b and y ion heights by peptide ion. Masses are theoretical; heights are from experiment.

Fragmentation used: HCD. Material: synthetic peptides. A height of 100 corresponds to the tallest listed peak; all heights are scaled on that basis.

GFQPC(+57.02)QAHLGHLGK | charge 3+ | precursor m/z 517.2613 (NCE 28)
pico 147.113 intens. 2 = y1+
pico 204.134 intens. 4 = y2+
pico 205.097 intens. 12 = b2+
pico 312.695 intens. 1 = y6++
pico 317.218 intens. 3 = y3+
pico 333.156 intens. 5 = b3+
pico 381.224 intens. 1 = y7++
pico 416.743 intens. 2 = y8++
pico 454.277 intens. 1 = y4+
pico 480.772 intens. 2 = y9++
pico 511.299 intens. 4 = y5+
pico 560.788 intens. 7 = y10++
pico 609.314 intens. 100 = y11++
pico 624.383 intens. 3 = y6+
pico 673.343 intens. 3 = y12++
pico 761.442 intens. 3 = y7+
pico 832.479 intens. 3 = y8+
pico 960.537 intens. 3 = y9+
pico 1120.568 intens. 1 = y10+

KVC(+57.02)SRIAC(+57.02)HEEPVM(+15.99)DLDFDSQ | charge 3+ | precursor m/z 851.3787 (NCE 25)
pico 147.076 intens. 100 = y1+
pico 234.108 intens. 52 = y2+
pico 349.135 intens. 7 = y3+
pico 685.819 intens. 37 = b11++
pico 734.345 intens. 9 = b12++
pico 783.879 intens. 20 = b13++
pico 857.397 intens. 17 = b14++
pico 914.911 intens. 23 = b15++
pico 971.453 intens. 14 = b16++
pico 1028.966 intens. 47 = b17++
pico 1102.500 intens. 9 = b18++
pico 1160.014 intens. 28 = b19++
pico 1182.498 intens. 10 = y10+
pico 1203.530 intens. 13 = b20++

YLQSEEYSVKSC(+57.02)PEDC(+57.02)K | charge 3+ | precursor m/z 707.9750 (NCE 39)
pico 147.113 intens. 40 = y1+
pico 277.155 intens. 14 = b2+
pico 307.143 intens. 98 = y2+
pico 422.170 intens. 29 = y3+
pico 551.213 intens. 12 = y4+
pico 648.266 intens. 100 = y5+
pico 808.296 intens. 17 = y6+
pico 895.328 intens. 47 = y7+
pico 1023.423 intens. 39 = y8+
pico 1122.492 intens. 12 = y9+
pico 1209.524 intens. 18 = y10+

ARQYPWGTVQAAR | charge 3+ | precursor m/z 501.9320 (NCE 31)
pico 175.119 intens. 19 = y1+
pico 223.130 intens. 2 = y4++
pico 260.137 intens. 4 = b4++
pico 272.664 intens. 7 = y5++
pico 308.664 intens. 22 = b5++
pico 317.193 intens. 26 = y3+
pico 351.698 intens. 1 = y7++
pico 356.204 intens. 15 = b3+
pico 401.703 intens. 8 = b6++
pico 430.214 intens. 11 = b7++
pico 445.252 intens. 80 = y4+
pico 480.738 intens. 7 = b8++
pico 493.264 intens. 13 = y9++
pico 519.267 intens. 100 = b4+
pico 544.320 intens. 37 = y5+
pico 616.320 intens. 7 = b5+
pico 645.368 intens. 23 = y6+
pico 702.389 intens. 87 = y7+
pico 802.399 intens. 19 = b6+
pico 859.421 intens. 14 = b7+
pico 888.469 intens. 17 = y8+
pico 960.469 intens. 10 = b8+
pico 985.521 intens. 2 = y9+
pico 1059.537 intens. 2 = b9+

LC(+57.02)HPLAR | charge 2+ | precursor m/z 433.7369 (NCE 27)
pico 175.119 intens. 11 = y1+
pico 274.122 intens. 18 = b2+
pico 297.180 intens. 85 = y5++
pico 377.195 intens. 28 = y6++
pico 411.181 intens. 26 = b3+
pico 456.293 intens. 100 = y4+
pico 593.352 intens. 75 = y5+
pico 753.382 intens. 4 = y6+

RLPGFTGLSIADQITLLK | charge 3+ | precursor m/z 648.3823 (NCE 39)
pico 147.113 intens. 31 = y1+
pico 187.144 intens. 6 = y3++
pico 260.197 intens. 32 = y2+
pico 270.192 intens. 19 = b2+
pico 336.695 intens. 5 = b6++
pico 365.206 intens. 5 = b7++
pico 373.281 intens. 18 = y3+
pico 424.267 intens. 23 = b4+
pico 465.264 intens. 8 = b9++
pico 474.329 intens. 31 = y4+
pico 571.335 intens. 27 = b5+
pico 587.413 intens. 17 = y5+
pico 636.382 intens. 4 = y12++
pico 672.383 intens. 19 = b6+
pico 715.471 intens. 9 = y6+
pico 729.404 intens. 100 = b7+
pico 830.498 intens. 24 = y7+
pico 842.475 intens. 30 = b16++
pico 842.488 intens. 30 = b8+
pico 901.535 intens. 71 = y8+
pico 929.520 intens. 44 = b9+
pico 1014.619 intens. 25 = y9+
pico 1042.604 intens. 10 = b10+
pico 1101.651 intens. 12 = y10+
pico 1228.668 intens. 7 = b12+

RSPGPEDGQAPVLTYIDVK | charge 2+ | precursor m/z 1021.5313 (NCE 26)
pico 147.113 intens. 12 = y1+
pico 246.181 intens. 76 = y2+
pico 361.208 intens. 29 = y3+
pico 703.357 intens. 40 = b14++
pico 738.403 intens. 28 = y6+
pico 739.337 intens. 54 = b7+
pico 784.889 intens. 30 = b15++
pico 841.431 intens. 28 = b16++
pico 898.944 intens. 100 = b17++
pico 948.479 intens. 44 = b18++
pico 995.454 intens. 59 = b10+
pico 1047.609 intens. 24 = y9+
pico 1303.726 intens. 60 = y12+
pico 1304.659 intens. 47 = b13+
pico 1405.707 intens. 43 = b14+
pico 1568.770 intens. 25 = b15+
pico 1681.854 intens. 35 = b16+
pico 1796.881 intens. 53 = b17+

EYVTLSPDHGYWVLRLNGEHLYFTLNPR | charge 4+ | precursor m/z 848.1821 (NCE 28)
pico 175.119 intens. 12 = y1+
pico 272.172 intens. 12 = y2+
pico 293.113 intens. 87 = b2+
pico 386.215 intens. 6 = y3+
pico 392.182 intens. 20 = b3+
pico 493.229 intens. 13 = b4+
pico 499.299 intens. 9 = y4+
pico 550.256 intens. 3 = b10++
pico 580.814 intens. 8 = y9++
pico 600.346 intens. 23 = y5+
pico 606.305 intens. 3 = b15+++
pico 606.313 intens. 3 = b5+
pico 693.345 intens. 3 = b6+
pico 730.868 intens. 3 = y12++
pico 747.415 intens. 55 = y6+
pico 764.408 intens. 3 = y18+++
pico 783.415 intens. 5 = y19+++
pico 787.410 intens. 4 = y13++
pico 789.722 intens. 8 = b20+++
pico 790.398 intens. 7 = b7+
pico 827.417 intens. 6 = b21+++
pico 829.101 intens. 47 = y20+++
pico 865.460 intens. 4 = y14++
pico 867.443 intens. 13 = y21+++
pico 899.794 intens. 86 = y22+++
pico 910.478 intens. 79 = y7+
pico 922.002 intens. 6 = y15++
pico 928.805 intens. 100 = y23+++
pico 966.500 intens. 35 = y24+++
pico 971.536 intens. 8 = y16++
pico 1000.182 intens. 64 = y25+++
pico 1023.562 intens. 21 = y8+
pico 1033.205 intens. 26 = y26+++
pico 1051.029 intens. 4 = b18++
pico 1064.576 intens. 14 = y17++
pico 1087.560 intens. 4 = y27+++
pico 1115.550 intens. 14 = b19++
pico 1146.108 intens. 12 = y18++
pico 1160.621 intens. 5 = y9+
pico 1174.619 intens. 28 = y19++
pico 1184.079 intens. 8 = b20++
pico 1243.148 intens. 12 = y20++
pico 1300.661 intens. 4 = y21++
pico 1349.188 intens. 7 = y22++

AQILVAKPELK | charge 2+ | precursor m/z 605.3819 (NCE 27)
pico 147.113 intens. 10 = y1+
pico 200.103 intens. 100 = b2+
pico 260.197 intens. 23 = y2+
pico 313.187 intens. 58 = b3+
pico 392.750 intens. 3 = y7++
pico 426.271 intens. 26 = b4+
pico 449.292 intens. 11 = y8++
pico 486.292 intens. 33 = y4+
pico 505.834 intens. 37 = y9++
pico 525.340 intens. 12 = b5+
pico 569.863 intens. 5 = y10++
pico 596.377 intens. 9 = b6+
pico 614.387 intens. 16 = y5+
pico 685.424 intens. 55 = y6+
pico 724.472 intens. 1 = b7+
pico 784.493 intens. 70 = y7+
pico 897.577 intens. 77 = y8+
pico 950.567 intens. 13 = b9+
pico 1010.661 intens. 53 = y9+
pico 1063.651 intens. 6 = b10+

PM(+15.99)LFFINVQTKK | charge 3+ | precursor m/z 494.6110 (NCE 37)
pico 147.113 intens. 31 = y1+
pico 245.095 intens. 100 = b2+
pico 275.208 intens. 24 = y2+
pico 302.195 intens. 4 = y5++
pico 358.180 intens. 95 = b3+
pico 376.255 intens. 37 = y3+
pico 504.314 intens. 36 = y4+
pico 505.248 intens. 92 = b4+
pico 603.382 intens. 34 = y5+
pico 652.316 intens. 55 = b5+
pico 717.425 intens. 56 = y6+
pico 765.400 intens. 10 = b6+
pico 830.509 intens. 11 = y7+
pico 879.443 intens. 7 = b7+
pico 977.578 intens. 6 = y8+

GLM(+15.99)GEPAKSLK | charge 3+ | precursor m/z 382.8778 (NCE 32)
pico 147.113 intens. 32 = y1+
pico 171.113 intens. 29 = b2+
pico 260.197 intens. 9 = y2+
pico 318.148 intens. 4 = b3+
pico 322.211 intens. 51 = y6++
pico 347.229 intens. 29 = y3+
pico 415.243 intens. 4 = y8++
pico 475.324 intens. 18 = y4+
pico 488.760 intens. 10 = y9++
pico 504.212 intens. 2 = b5+
pico 546.361 intens. 18 = y5+
pico 643.414 intens. 100 = y6+
pico 772.456 intens. 4 = y7+
pico 829.478 intens. 9 = y8+